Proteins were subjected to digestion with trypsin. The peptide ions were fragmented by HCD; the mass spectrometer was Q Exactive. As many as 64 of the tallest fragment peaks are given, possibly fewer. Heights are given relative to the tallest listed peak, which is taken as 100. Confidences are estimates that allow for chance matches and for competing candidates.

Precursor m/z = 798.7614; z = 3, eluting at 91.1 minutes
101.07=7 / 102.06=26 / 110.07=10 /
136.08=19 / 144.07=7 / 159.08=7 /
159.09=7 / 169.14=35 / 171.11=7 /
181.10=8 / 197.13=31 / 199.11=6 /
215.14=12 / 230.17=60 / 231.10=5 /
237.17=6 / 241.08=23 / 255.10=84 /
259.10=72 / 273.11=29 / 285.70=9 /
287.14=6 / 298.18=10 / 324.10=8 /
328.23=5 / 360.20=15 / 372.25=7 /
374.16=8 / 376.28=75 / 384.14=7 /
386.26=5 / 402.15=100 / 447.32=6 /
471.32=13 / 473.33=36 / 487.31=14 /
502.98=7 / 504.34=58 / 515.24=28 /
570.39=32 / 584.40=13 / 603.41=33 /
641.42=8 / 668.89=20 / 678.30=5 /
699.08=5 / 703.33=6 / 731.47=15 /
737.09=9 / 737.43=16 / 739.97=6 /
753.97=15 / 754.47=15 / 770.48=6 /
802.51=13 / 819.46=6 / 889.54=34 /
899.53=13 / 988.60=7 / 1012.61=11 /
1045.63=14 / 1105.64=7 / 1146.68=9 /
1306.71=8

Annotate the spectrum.
376.28 → y1+ +K[TMT6plex]
504.34 → y2+ +Q
603.41 → y3+ +V
731.47 → y4+ +Q
802.51 → y5+ +A
889.54 → y6+ +S
988.60 → y7+ +V
1045.63 → y8+ +G
1146.68 → y9+ +T
1306.71 → y10+ +C[Carbamidomethyl]
144.07 → b1+ +[Acetyl]-T
273.11 → b2+ +E
402.15 → b3+ +E
515.24 → b4+ +L
487.31 → y2-NH3+
255.10 → b2-H2O+
384.14 → b3-H2O+
374.16 → a3+
159.08 → int(TG)
169.14 → int(PV-CO)
171.11 → int(TP-CO)
181.10 → int(TP-H2O)
197.13 → int(PV)
199.11 → int(TP)
215.14 → int(IT)
231.10 → int(EE-CO)
241.08 → int(EE-H2O)
259.10 → int(EE)
287.14 → int(SAQ)
298.18 → int(TPV)
324.10 → int(YC[Carbamidomethyl])
328.23 → int(LIT)
360.20 → int(PVY)
678.30 → int(PVYC[Carbamidomethyl]TG)
101.07 → Q immonium
102.06 → E immonium
136.08 → Y immonium
230.17 → intact tag

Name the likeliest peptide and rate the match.
[Acetyl]-TEELITPVYC[Carbamidomethyl]TGVSAQVQK[TMT6plex]
Confidence: confident